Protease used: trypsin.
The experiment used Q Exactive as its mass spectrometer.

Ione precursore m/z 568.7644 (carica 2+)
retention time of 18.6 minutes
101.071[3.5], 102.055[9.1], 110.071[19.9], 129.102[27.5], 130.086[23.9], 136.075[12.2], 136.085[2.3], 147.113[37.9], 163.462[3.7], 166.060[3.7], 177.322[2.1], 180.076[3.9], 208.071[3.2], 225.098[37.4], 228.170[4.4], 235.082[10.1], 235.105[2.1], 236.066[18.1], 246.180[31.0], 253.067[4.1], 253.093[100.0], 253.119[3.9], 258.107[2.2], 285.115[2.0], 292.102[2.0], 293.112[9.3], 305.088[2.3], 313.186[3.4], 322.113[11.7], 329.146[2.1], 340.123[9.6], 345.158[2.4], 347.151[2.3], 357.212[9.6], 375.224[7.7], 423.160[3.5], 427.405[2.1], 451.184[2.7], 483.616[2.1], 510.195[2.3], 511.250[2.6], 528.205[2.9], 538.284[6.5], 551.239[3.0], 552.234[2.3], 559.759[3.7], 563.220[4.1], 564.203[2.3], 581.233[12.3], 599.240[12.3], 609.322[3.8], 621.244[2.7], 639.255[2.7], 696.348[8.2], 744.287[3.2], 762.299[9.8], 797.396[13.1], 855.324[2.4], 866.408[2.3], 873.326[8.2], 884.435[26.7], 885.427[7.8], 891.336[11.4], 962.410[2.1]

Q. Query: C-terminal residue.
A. Residue: lysine (K).

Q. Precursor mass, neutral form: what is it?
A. The expression (m/z − 1.00728) × 2 evaluates to 1135.514 Da.

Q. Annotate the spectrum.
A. 147.11 (y1), 246.18 (y2), 375.22 (y3), 538.28 (y4), 609.32 (y5), 696.35 (y6), 797.40 (y7), 884.44 (y8), 511.25 (y9++), 253.09 (b2), 340.12 (b3), 528.21 (b5), 599.24 (b6), 762.30 (b7), 891.34 (b8), 129.10 (y1-H2O), 130.09 (y1-NH3), 228.17 (y2-H2O), 357.21 (y3-H2O), 235.08 (b2-H2O), 322.11 (b3-H2O), 423.16 (b4-H2O), 510.20 (b5-H2O), 581.23 (b6-H2O), 744.29 (b7-H2O), 873.33 (b8-H2O), 225.10 (a2), 559.76 (parent-H2O++), 235.11 (internal AY), 293.11 (internal YE), 451.18 (internal SAYE), 102.06 (imm(E)), 110.07 (imm(H)), 136.08 (imm(Y))

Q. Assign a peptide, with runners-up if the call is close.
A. DHSTSAYEVK - 99%

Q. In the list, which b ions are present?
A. b2, b3, b5, b6, b7 and b8.